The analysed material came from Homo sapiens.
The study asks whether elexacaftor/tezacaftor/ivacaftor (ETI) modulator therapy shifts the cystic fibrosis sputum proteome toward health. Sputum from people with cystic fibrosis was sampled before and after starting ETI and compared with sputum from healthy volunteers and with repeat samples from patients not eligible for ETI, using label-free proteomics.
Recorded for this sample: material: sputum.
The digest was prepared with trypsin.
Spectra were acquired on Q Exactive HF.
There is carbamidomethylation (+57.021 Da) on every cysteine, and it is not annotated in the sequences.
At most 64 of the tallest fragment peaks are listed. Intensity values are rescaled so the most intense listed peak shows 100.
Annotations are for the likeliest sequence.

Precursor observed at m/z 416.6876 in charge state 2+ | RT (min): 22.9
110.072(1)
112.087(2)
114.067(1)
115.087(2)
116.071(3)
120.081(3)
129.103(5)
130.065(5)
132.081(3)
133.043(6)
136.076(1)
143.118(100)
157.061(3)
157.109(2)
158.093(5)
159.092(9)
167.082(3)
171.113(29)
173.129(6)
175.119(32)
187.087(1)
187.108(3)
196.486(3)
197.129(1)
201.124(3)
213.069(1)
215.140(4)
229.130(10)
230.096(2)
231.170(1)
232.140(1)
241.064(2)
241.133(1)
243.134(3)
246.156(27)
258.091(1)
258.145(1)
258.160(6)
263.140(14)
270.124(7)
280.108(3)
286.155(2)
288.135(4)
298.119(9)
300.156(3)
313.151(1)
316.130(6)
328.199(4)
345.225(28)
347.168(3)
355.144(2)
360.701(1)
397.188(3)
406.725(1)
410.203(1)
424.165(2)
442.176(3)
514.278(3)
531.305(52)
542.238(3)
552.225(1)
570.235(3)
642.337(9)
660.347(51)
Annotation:
| m/z | ion |
|---|---|
| 263.140 | y2 |
| 133.043 | a1 |
| 120.081 | F immonium |
| 542.238 | a5 |
| 442.176 | b4 |
| 570.235 | b5 |
| 230.096 | a2 |
| 355.144 | b3 |
| 424.165 | b4-H2O |
| 258.091 | b2 |
| 552.225 | b5-H2O |
Ranked matches:
1. CPPSQPF (0.45)
Observed mass: 831.361 Da